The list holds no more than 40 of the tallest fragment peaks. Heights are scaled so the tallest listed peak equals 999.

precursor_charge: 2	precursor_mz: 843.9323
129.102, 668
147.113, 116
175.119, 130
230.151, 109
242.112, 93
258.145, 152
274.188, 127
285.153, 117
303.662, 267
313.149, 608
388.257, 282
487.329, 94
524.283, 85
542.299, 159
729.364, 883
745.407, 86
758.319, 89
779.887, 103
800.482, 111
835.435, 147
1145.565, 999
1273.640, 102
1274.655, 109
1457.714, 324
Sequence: KTPSGAPSTDEEVLQK
Confidence: secure
Modified residues: none; Monoisotopic mass: 1685.8472 Da; Matched intensity: 71%; Bonds covered: 8 of 15; Neutral mass: 1685.850 Da; Residues the ladder does not order: P3-S4, G5-A6, P7-D10, L14-Q15
Marked peaks:
ion	m/z
y1-H2O	129.10
y1	147.11
b2	230.15
internal PSG	242.11
y2-NH3	258.15
y3	388.26
y4	487.33
b6-H2O	524.28
b6	542.30
y14^2+	729.36
y6	745.41
y15^2+	779.89
y10	1145.57
y12	1273.64
y14	1457.71

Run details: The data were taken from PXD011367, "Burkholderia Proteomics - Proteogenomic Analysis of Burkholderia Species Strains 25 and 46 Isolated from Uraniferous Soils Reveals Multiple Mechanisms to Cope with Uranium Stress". The origin of the sample is Burkholderia sp. H5.7(2011). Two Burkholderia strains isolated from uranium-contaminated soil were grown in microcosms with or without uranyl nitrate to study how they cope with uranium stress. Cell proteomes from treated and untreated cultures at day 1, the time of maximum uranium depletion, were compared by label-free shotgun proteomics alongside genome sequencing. Recorded for this sample: strain: SRS-46; genome: SAMN08567954; material: cells; treatment: untreated (no uranium); dose: 0 µM uranium; time: 1 day; medium: 4 M medium with 0.04% yeast extract. Enzymatic digestion was performed using trypsin. What were the spectra measured on? Q Exactive.